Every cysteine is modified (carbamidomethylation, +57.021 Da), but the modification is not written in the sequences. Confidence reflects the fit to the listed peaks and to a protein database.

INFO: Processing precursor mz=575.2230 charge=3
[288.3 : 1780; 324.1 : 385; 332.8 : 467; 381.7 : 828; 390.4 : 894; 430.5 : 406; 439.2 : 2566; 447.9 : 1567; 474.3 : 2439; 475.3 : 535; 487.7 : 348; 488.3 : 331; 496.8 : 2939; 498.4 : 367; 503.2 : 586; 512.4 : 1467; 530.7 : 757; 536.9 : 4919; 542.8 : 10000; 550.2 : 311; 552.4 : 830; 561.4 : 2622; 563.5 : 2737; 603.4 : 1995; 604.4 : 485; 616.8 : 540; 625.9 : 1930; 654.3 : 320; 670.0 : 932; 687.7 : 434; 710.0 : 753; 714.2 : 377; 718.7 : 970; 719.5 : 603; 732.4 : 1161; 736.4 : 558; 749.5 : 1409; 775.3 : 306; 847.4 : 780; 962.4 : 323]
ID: DHRAS(ph)DDDEEGEIR [confident]
Modified residues: phosphorylation on S5
Chemical formula: C63H99N22O33P
Theoretical neutral mass: 1722.6483 Da
Error: -0.6 ppm
Matched intensity: 82%
Cleavages seen: 10 of 13
Neutral mass: 1722.647 Da
Residues the ladder does not order: R3-D6
Assignments: 288.3 = y2+ | 332.8 = b6-H3PO4++ | 381.7 = b6++ | 390.4 = b7-H3PO4++ | 439.2 = b7++ | 447.9 = b8-H3PO4++ | 474.3 = y4+ | 475.3 = y4+ isotope | 487.7 = b8-H2O++ | 496.8 = b8++ | 512.4 = b9-H3PO4++ | 536.9 = y13+++ | 542.8 = parent-H3PO4+++ | 552.4 = b9-H2O++ | 561.4 = b9++ | 603.4 = y5+ | 604.4 = y5+ isotope | 616.8 = b10-H2O++ | 625.9 = b10++ | 654.3 = b11++ | 670.0 = b12-H3PO4++ | 718.7 = b12++ | 732.4 = y6+ | 736.4 = y12++ | 775.3 = b13++ | 847.4 = y7+ | 962.4 = y8+

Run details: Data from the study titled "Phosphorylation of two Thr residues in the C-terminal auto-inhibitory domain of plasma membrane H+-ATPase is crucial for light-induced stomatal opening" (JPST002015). Organism of origin: Arabidopsis thaliana. Recorded for this sample: material: guard cell protoplasts; extract: phosphopeptides (HAMMOC enrichment). For digestion, trypsin was used. Instrument = LTQ Orbitrap. The fragment scans are low resolution (about ±0.5 m/z).